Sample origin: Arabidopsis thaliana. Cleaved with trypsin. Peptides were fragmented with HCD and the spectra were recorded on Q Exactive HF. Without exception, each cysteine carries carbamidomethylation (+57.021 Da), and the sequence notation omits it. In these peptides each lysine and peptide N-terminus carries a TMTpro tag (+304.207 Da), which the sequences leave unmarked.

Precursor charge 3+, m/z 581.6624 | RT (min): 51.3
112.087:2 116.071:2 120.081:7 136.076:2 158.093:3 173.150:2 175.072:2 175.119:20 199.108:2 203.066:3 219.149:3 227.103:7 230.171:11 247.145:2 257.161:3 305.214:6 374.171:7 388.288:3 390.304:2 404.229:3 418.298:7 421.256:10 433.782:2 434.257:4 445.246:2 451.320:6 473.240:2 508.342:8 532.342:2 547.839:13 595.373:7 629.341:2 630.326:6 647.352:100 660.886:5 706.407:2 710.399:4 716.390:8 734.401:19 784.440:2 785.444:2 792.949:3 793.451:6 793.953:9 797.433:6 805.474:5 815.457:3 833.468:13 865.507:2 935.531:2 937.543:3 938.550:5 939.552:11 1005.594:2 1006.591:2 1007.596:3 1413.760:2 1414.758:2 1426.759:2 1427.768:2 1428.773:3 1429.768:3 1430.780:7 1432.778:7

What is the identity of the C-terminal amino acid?
K, that is, lysine.

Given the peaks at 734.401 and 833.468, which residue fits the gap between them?
The residue matching the gap of 99.067 is valine (V), residue mass 99.068.

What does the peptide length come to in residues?
A total of 12 residues.

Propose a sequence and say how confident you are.
IGGDSVISDSGK
Est. probability: 0.99
Other candidates: -

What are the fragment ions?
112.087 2 ?
116.071 2 ?
120.081 7 ?
136.076 2 ?
158.093 3 ?
173.150 2 ?
175.072 2 ?
175.119 20 ?
199.108 2 ?
203.066 3 ?
219.149 3 ?
227.103 7 ?
230.171 11 ?
247.145 2 ?
257.161 3 ?
305.214 6 whole tag
374.171 7 ?
388.288 3 ?
390.304 2 a1
404.229 3 ?
418.298 7 b1
421.256 10 ?
433.782 2 ?
434.257 4 ?
445.246 2 ?
451.320 6 y1
473.240 2 ?
508.342 8 y2
532.342 2 b3
547.839 13 ?
595.373 7 y3
629.341 2 ?
630.326 6 ?
647.352 100 ?
660.886 5 ?
706.407 2 a5
710.399 4 y4
716.390 8 b5-H2O
734.401 19 b5
784.440 2 ?
785.444 2 ?
792.949 3 ?
793.451 6 ?
793.953 9 ?
797.433 6 y5
805.474 5 a6
815.457 3 b6-H2O
833.468 13 b6
865.507 2 ?
935.531 2 ?
937.543 3 ?
938.550 5 ?
939.552 11 ?
1005.594 2 ?
1006.591 2 ?
1007.596 3 ?
1413.760 2 ?
1414.758 2 ?
1426.759 2 ?
1427.768 2 ?
1428.773 3 ?
1429.768 3 ?
1430.780 7 ?
1432.778 7 ?